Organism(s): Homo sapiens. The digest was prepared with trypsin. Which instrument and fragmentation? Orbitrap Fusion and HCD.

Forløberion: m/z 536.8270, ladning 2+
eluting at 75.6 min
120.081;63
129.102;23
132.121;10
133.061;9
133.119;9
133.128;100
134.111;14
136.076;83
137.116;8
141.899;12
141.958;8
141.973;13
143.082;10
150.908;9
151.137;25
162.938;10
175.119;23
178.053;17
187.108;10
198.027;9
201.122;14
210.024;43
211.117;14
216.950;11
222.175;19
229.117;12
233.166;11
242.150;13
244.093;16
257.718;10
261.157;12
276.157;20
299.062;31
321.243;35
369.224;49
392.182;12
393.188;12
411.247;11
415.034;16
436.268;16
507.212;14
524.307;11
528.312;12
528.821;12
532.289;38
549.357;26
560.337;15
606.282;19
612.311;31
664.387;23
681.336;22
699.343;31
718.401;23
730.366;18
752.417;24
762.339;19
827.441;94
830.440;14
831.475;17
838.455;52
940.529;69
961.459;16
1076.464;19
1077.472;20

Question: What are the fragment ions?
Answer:
- 151.137: y1
- 222.175: y2
- 321.243: y3
- 436.268: y4
- 549.357: y5
- 664.387: y6
- 827.441: y7
- 940.529: y8
- 524.307: b4
- 752.417: b6
- 133.128: y1-H2O
- 134.111: y1-NH3
- 528.312: precursor-NH3²⁺
- 392.182: internal LYD
- 507.212: internal YDID
- 136.076: immonium Y

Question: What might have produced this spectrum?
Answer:
* K[Label:2H(4)]LYDIDVAK[Label:2H(4)], firm

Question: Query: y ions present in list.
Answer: y1, y2, y3, y4, y5, y6, y7 and y8.